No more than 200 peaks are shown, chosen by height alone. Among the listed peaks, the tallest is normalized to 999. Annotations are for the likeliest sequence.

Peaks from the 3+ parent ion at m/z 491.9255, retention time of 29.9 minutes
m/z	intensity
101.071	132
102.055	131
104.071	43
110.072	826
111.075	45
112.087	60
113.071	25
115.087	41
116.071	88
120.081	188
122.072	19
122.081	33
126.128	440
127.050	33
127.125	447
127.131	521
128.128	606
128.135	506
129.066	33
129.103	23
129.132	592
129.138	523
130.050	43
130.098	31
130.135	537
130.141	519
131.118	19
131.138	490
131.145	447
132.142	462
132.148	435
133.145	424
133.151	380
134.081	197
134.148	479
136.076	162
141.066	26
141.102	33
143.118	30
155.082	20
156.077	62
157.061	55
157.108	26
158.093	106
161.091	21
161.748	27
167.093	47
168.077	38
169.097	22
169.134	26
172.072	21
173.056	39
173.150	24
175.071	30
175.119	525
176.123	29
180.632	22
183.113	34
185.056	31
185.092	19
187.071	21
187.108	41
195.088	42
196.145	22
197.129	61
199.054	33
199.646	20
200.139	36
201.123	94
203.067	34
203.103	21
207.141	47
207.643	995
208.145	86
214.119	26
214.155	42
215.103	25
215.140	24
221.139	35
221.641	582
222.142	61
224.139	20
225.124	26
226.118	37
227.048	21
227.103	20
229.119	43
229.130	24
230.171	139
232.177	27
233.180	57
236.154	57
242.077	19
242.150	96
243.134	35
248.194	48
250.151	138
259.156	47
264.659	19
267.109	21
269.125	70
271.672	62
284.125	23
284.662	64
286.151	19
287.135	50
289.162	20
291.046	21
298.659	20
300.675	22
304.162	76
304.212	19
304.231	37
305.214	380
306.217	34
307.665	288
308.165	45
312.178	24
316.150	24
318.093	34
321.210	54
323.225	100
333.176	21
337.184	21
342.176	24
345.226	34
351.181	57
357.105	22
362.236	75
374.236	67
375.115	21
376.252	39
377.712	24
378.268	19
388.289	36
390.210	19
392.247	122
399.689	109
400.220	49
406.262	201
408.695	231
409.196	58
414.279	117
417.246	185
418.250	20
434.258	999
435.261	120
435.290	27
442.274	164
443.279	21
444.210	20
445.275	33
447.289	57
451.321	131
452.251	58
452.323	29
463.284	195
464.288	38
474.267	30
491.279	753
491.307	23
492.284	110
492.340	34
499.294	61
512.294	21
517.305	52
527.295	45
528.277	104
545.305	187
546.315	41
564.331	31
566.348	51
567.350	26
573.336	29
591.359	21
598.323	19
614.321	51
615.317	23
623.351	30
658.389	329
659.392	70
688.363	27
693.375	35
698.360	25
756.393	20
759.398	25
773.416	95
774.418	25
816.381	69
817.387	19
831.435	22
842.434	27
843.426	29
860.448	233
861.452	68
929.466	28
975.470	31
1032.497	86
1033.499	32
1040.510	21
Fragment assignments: 175.119 y1 +R; 304.162 y2 +E; 417.246 y3 +L; 545.305 y4 +Q; 658.389 y5 +L; 773.416 y6 +D; 860.448 y7 +S; 975.470 y8 +D; 1032.497 y9 +G; 442.274 b1 +[TMTpro]-H; 221.641 b1++; 499.294 b2 +G; 250.151 b2++; 614.321 b3 +D; 307.665 b3++; 351.181 b4++ +S; 816.381 b5 +D; 408.695 b5++; 929.466 b6 +L; 157.108 y1-H2O; 158.093 y1-NH3; 286.151 y2-H2O; 287.135 y2-NH3; 400.220 y3-NH3; 527.295 y4-H2O; 528.277 y4-NH3; 756.393 y6-NH3; 842.434 y7-H2O; 843.426 y7-NH3; 298.659 b3-H2O++; 342.176 b4-H2O++; 399.689 b5-H2O++; 414.279 a1; 173.056 internal-GD; 175.071 internal-DS-CO; 185.056 internal-DS-H2O; 201.123 internal-DL-CO; 203.067 internal-DS; 214.155 internal-LQ-CO; 215.140 internal-LE-CO; 225.124 internal-LE-H2O; 229.119 internal-DL; 242.150 internal-LQ; 243.134 internal-LE; 316.150 internal-SDL; 318.093 internal-DSD; 375.115 internal-GDSD; 444.210 internal-SDLQ; 101.071 immonium Q; 102.055 immonium E; 110.072 immonium H; 112.087 immonium R-NH3; 305.214 tag ion; 126.128 reporter; 127.125 reporter; 127.131 reporter; 128.128 reporter; 128.135 reporter; 129.132 reporter; 129.138 reporter; 130.135 reporter; 130.141 reporter; 131.138 reporter; 131.145 reporter; 132.142 reporter; 132.148 reporter; 133.145 reporter; 133.151 reporter; 134.148 reporter; 111.075 immonium H M+1; 176.123 y1 M+1; 222.142 b1++ M+1; 306.217 tag ion M+1; 308.165 b3++ M+1; 409.196 b5++ M+1; 418.250 y3 M+1; 443.279 b1 M+1; 659.392 y5 M+1; 774.418 y6 M+1; 817.387 b5 M+1; 861.452 y7 M+1; 1033.499 y9 M+1
Likeliest peptide: [TMTpro]-HGDSDLQLER (99%)
Formula: C55[13C]7H101N17[15N]2O22 | Matched intensity: 65% | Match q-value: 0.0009 | Neutral mass: 1472.755 Da

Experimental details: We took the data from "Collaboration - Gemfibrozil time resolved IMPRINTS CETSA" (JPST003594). Species: Homo sapiens. The sample: strain: PC3; fraction: 18. Enzymatic digestion was performed using trypsin. Instrument used: Q Exactive. Fragmentation used: HCD.